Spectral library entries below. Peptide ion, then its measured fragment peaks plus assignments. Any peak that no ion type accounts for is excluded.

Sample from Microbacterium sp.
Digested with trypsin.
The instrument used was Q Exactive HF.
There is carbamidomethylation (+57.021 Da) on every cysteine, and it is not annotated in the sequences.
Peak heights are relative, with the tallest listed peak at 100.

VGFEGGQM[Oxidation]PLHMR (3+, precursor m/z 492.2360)
102.055	4	immonium E
120.081	100	immonium F
157.098	13	b2
175.119	18	y1
177.103	29	internal-GF-CO
205.097	8	internal-GF
243.109	7	internal-GGQ
249.123	7	internal-FE-CO
277.117	4	internal-FE
306.159	17	y2
443.217	18	y3
577.268	4	y10-H2O++
653.354	55	y5
736.386	7	y6-CH4SO
800.388	4	y6
Certainty: secure, 99%

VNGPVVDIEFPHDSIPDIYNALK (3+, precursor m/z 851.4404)
197.092	21	b2-NH3
197.128	27	internal-PV
201.123	13	internal-SI
214.119	33	b2
229.118	7	internal-DI
235.118	17	internal-PH
254.151	27	internal-GPV
260.196	17	y2
271.140	14	b3
350.144	11	internal-PHD
351.167	52	b4-NH3
358.162	21	internal-DIE
411.224	13	internal-PVVD
445.277	14	y4
450.235	31	b5-NH3
457.227	13	internal-VDIE
608.341	15	y5
674.314	11	internal-PDIYNA
721.429	21	y6
741.877	17	y13++
933.504	100	y8
993.994	16	y17++
994.495	23	y17++ M+1
1043.525	10	y18++
1044.022	20	y18++ M+1
1133.619	25	y10
1248.644	24	y11
1385.706	17	y12
1482.766	65	y13
1629.834	11	y14
Certainty: secure, 99%

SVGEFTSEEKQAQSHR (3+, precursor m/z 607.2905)
159.078	2	internal-GE-CO
159.113	100	a2
175.119	11	y1
187.071	7	internal-GE
187.107	19	b2
244.129	4	b3
334.139	3	internal-GEF
399.210	10	y3
527.269	3	y4
598.304	5	y5
650.817	10	y11++
724.354	4	y12++
726.364	11	y6
817.383	24	y14++
854.455	10	y7
983.495	9	y8
1112.548	4	y9
1199.566	4	y10
Certainty: secure, 99%